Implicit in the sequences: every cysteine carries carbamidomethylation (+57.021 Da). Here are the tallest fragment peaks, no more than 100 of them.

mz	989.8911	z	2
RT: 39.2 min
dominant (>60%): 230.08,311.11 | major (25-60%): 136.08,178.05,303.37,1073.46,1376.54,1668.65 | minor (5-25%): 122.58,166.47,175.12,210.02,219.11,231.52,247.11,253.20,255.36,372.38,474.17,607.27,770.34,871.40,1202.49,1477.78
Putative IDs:
1. YM[Oxidation]YESSESDTYMETAR (0.99)
Modified residues: oxidation on M2; Formula: C82H119N19O34S2; Theoretical neutral mass: 1977.7608 Da; Error: +3.4 ppm; Cleavages seen: 8 of 15; Measured neutral mass: 1977.768 Da; Order not shown by the fragments: Y1-M2, S8-D9, Y11-A15
Fragment assignments: y1 175.12 | y6 770.34 | y7 871.40 | y9 1073.46 | y10 1202.49 | y12 1376.54 | y14 1668.65 | b2 311.11 | b3 474.17 | b2-CH4SO 247.11 | imm Y 136.08

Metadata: Digestion enzyme: trypsin. Instrument: Q Exactive; fragmentation: HCD.